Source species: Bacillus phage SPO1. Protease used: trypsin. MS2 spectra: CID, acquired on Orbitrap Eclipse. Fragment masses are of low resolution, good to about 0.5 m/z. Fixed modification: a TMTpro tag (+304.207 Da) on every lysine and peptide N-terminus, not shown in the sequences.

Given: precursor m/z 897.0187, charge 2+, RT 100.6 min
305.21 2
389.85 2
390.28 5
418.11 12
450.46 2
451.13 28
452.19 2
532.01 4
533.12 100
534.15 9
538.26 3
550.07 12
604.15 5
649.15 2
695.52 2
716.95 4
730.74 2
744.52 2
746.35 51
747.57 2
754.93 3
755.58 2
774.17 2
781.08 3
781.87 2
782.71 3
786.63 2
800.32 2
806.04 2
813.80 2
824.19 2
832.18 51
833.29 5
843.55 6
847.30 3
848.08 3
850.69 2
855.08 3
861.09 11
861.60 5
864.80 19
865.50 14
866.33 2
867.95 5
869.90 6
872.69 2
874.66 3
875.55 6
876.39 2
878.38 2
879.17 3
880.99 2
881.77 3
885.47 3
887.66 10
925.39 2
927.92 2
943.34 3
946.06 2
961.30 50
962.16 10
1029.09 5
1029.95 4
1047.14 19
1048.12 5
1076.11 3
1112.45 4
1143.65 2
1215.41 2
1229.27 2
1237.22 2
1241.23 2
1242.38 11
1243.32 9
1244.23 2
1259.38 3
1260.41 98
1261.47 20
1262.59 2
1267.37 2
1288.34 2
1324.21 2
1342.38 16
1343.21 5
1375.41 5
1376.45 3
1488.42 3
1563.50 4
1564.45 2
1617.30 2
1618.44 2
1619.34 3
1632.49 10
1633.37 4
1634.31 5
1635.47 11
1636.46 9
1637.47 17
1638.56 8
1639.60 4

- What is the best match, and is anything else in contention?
  LDPSDGGTPVVK [99%]

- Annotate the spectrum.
  451.13 y1; 550.07 y2; 649.15 y3; 746.35 y4; 847.30 y5; 961.30 y7; 1260.41 y10; 1375.41 y11; 418.11 b1; 533.12 b2; 716.95 b4; 832.18 b5; 1047.14 b8; 1342.38 b11; 532.01 y2-H2O; 943.34 y7-H2O; 1242.38 y10-H2O; 887.66 precursor-H2O(2+); 452.19 y1 13C; 534.15 b2 13C; 833.29 b5 13C; 962.16 y7 13C; 1048.12 b8 13C; 1261.47 y10 13C; 1343.21 b11 13C; 1376.45 y11 13C

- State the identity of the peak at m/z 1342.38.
  The peak at m/z 1342.38 is b11: the first 11 residues (LDPSDGGTPVV), charge 1+.

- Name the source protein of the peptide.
  Gp1.1 (1.1, B6V2Y1), residues 30 to 41.

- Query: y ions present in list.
  y1, y2, y3, y4, y5, y7, y10 and y11.

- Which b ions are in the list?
  b1, b2, b4, b5, b8 and b11.